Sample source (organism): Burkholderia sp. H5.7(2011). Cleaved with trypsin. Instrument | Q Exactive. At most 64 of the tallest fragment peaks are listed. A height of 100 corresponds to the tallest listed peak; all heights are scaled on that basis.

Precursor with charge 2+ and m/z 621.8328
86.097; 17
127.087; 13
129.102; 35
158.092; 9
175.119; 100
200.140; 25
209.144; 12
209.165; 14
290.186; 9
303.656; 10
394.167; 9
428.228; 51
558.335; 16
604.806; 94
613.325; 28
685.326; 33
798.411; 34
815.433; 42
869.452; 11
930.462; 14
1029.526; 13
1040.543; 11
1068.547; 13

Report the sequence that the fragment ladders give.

The precursor at m/z 621.8328, charge 2+, has a neutral mass of 1241.651 Da.

y series from the C-terminal end, starting value H2O + H+ (19.018):
y1 175.119: +156.101 = R
y? 558.335: +383.216 = residues left unassigned
y? 815.433: +257.098 = possibly A + W, or C(+57.02) + P, or E + Q
y? 930.462: +115.029 = D
y? 1029.526: +99.064 = V
The whole peptide (MH+) lies 213.13 above the last y ion, matching R with the terminal +57.02

b-ion series, N-terminus onward, starting at 1.007 (a proton):
b? 428.228: +427.221 = residues left unassigned
b? 685.326: +257.098 = possibly A + W, or C(+57.02) + P, or E + Q
b? 798.411: +113.085 = L/I
b? 869.452: +71.041 = A
b? 1068.547: +199.095 = possibly A + Q
Delta (MH+ - H2O - last b): 156.10 = R

Result: [Carbamidomethyl]-RVD[gap 257.098]LA[gap 199.095]R, incomplete where a mass is shown. Mass does not tell L from I, so L stands for either.

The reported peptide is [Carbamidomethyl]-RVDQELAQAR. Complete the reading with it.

Gap 257.098 -> QE (257.101)
Gap 199.095 -> QA (199.096)
Total: 1241.648 Da calculated, 1241.651 Da from the precursor.

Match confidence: good, 85%
Ion assignments:
175.119  y(1)
428.228  b(3)
815.433  y(7)
798.411  b(6)
685.326  b(5)
613.325  p-NH3++
86.097  L/I immonium
558.335  y(5)
930.462  y(8)
1068.547  b(9)
1029.526  y(9)
1040.543  a(9)
869.452  b(7)
158.092  y(1)-NH3